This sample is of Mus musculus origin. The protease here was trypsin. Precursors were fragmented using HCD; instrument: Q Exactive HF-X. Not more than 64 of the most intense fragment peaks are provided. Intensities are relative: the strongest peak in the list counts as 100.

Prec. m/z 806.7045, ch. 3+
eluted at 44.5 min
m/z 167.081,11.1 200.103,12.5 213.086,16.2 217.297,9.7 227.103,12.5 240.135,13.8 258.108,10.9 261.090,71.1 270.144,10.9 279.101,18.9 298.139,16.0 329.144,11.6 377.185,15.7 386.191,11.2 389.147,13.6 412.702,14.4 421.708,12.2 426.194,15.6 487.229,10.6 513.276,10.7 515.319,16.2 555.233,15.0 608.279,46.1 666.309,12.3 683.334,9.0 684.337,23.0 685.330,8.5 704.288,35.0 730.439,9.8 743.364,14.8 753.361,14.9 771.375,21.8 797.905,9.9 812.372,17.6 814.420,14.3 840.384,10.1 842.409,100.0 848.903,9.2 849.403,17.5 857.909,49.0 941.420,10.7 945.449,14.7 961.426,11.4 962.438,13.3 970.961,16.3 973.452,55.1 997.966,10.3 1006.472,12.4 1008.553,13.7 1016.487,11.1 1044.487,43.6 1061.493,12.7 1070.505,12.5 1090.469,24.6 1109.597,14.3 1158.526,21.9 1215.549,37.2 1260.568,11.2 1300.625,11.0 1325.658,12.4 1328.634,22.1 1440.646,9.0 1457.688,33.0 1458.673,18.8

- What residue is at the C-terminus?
  M, methionine.

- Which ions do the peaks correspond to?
  y(2) = 279.101, y(6) = 704.288, y(8) = 961.426, y(9) = 1090.469, y(11) = 1260.568, b(4) = 513.276, b(6) = 684.337, b(7) = 771.375, b(7) 2+ = 386.191, b(8) = 842.409, b(8) 2+ = 421.708, b(9) = 973.452, b(9) 2+ = 487.229, b(10) = 1044.487, b(11) = 1158.526, b(12) = 1215.549, b(12) 2+ = 608.279, b(13) = 1328.634, b(14) = 1457.688, b(16) 2+ = 857.909, b(18) 2+ = 970.961, b(19) 2+ = 1006.472, b(20) 2+ = 1070.505, y(2)-H2O = 261.090, y(3)-H2O = 389.147, b(7)-H2O = 753.361, b(7)-H2O 2+ = 377.185, b(8)-H2O 2+ = 412.702, b(14)-NH3 = 1440.646, b(16)-H2O 2+ = 848.903, b(16)-NH3 2+ = 849.403, b(18)-NH3 2+ = 962.438, b(19)-NH3 2+ = 997.966, b(20)-H2O 2+ = 1061.493, a(8) = 814.420, a(9) = 945.449, a(10) = 1016.487, int AQ = 200.103, int EP = 227.103, int QE = 258.108, int PEA = 298.139, int EAQ = 329.144, int PEAQ = 426.194

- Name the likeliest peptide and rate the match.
  #1 RLNEGNSAMANGIEKEPEAQEM (prob. 99%)

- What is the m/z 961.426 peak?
  mz=961.426; ion=y(8); description=the last 8 residues (KEPEAQEM), charge 1+

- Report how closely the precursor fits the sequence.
  The calculated value is m/z 806.7057, and the resulting error is -1.4 ppm.